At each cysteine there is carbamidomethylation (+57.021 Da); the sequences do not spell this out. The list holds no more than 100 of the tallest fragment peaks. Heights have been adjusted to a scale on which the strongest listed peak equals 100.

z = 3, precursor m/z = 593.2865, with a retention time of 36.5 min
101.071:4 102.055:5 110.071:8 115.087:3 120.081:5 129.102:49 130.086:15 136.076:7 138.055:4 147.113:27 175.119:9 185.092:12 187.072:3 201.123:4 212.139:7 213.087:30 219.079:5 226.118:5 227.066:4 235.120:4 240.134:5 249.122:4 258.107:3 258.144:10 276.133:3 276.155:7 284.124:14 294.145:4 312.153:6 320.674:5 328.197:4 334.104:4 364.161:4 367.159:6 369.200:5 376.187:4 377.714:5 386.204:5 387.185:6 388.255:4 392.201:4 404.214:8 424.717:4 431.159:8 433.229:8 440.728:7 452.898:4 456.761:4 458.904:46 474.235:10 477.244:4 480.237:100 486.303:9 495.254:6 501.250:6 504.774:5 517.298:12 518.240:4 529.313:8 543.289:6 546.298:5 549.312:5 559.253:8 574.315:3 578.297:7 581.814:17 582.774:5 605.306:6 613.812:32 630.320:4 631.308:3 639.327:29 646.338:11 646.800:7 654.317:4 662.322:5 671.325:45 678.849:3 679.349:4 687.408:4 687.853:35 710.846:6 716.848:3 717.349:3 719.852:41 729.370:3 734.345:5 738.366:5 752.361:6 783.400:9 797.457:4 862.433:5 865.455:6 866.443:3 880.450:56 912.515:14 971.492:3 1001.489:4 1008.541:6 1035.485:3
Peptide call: (pyro)-QDLPDAM(ox)KPHEIQEK
Confidence in the match: 99%
Elemental formula: C76H120N20O27S | Theoretical neutral mass: 1776.8353 Da | Precursor error: +1.4 ppm | Share of listed intensity explained: 64% | Bonds covered: 13 of 14 | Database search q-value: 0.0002 | Protein match: ADP-ribosylation factor 6 (ARF6, P62330) | Neutral mass: 1776.838 Da
Marked peaks: 480.237 y_12(3+), 880.450 y_7, 129.102 y_1-H2O, 671.325 y_11(2+), 719.852 y_12(2+), 687.853 y_12-CH4SO(2+), 613.812 y_10(2+), 639.327 y_11-CH4SO(2+), 147.113 y_1, 581.814 y_10-CH4SO(2+), 130.086 y_1-NH3, 284.124 int PDA, 517.298 y_4, 646.338 y_5, 258.144 y_2-H2O, 783.400 y_6, 110.071 immonium H, 431.159 int PDAM(ox), 559.253 int PDAM(ox)K, 404.214 y_3, 276.155 y_2, 440.728 y_7(2+), 578.297 y_9(2+), 605.306 y_10-NH3(2+), 1008.541 y_8, 710.846 y_12-H2O(2+), 312.153 a_3, 387.185 y_3-NH3, 546.298 y_9-CH4SO(2+), 504.774 y_8(2+), 734.345 int PHEIQE, 386.204 y_3-H2O, 662.322 y_11-H2O(2+), 862.433 y_7-H2O, 102.055 immonium E, 227.066 b_2, 477.244 int PHEI, 392.201 y_6(2+), 101.071 immonium Q, 364.161 int PHE, 334.104 int DAM(ox)

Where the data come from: The sample was obtained from Homo sapiens. The sample: strain: VCaP; material: prostate cancer cell line. Proteins were cut into peptides with trypsin. Instrument: Q Exactive Plus, HCD.